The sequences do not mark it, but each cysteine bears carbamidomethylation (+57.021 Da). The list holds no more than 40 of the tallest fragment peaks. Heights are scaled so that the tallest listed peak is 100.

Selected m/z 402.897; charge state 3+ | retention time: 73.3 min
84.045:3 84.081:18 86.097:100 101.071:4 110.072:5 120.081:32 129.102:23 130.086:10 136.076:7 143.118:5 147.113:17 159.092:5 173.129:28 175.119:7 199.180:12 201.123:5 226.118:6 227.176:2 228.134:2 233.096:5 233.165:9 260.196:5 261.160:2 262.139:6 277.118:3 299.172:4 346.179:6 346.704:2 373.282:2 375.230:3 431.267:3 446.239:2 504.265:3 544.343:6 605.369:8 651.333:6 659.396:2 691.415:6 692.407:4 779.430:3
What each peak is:
86.097 immonium L/I
120.081 immonium F
173.129 int(LS-CO)
129.102 y1-H2O+
84.081 immonium K-NH3
147.113 y1+
199.180 a2+
130.086 y1-NH3+
651.333 y5+
262.139 y2+
201.123 int(LS)
779.430 y6+
277.118 int(FE)
84.045 immonium E-H2O
504.265 y4+
227.176 b2+
Interpretation: LLSNKFELDK (0.99)
Modified residues: none
Chemical formula: C55H91N13O17
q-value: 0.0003
Order taken from the database: S3-N4, E7-L8

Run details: Sample origin: Glycine max. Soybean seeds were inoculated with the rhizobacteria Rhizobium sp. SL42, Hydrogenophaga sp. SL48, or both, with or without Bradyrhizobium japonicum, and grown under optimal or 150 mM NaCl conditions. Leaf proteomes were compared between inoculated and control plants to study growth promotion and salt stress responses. Sample details: material: leaf; setting: growth chamber, vermiculite; time: 28 days after planting. Enzyme used for proteolysis: trypsin. The spectra were recorded on Q Exactive HF.